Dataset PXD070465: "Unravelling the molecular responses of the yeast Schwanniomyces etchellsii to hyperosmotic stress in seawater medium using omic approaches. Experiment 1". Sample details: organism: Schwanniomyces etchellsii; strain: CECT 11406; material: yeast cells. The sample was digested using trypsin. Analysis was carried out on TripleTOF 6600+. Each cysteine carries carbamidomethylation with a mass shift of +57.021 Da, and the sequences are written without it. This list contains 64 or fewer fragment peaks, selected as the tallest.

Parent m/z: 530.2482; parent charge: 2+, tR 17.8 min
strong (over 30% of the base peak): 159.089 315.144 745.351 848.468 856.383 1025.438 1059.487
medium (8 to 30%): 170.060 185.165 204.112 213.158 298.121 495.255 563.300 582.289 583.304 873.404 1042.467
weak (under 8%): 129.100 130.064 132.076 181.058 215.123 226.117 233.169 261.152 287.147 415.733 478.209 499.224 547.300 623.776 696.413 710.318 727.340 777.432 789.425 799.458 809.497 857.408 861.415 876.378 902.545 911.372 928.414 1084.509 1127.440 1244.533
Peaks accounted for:
m/z 261.15: y2
m/z 495.26: y4
m/z 582.29: y5
m/z 745.35: y6
m/z 873.40: y7
m/z 315.14: b2
m/z 478.21: b3
m/z 727.34: y6-H2O
m/z 856.38: y7-NH3
m/z 298.12: b2-NH3
m/z 287.15: a2
m/z 1059.49: p
m/z 159.09: imm(W)
Rank 1: WQYSFSNK
Probability correct: 0.99
Intensity explained: 53% | Precursor neutral mass: 1058.482 Da | Order taken from the database: F5-S6, N7-K8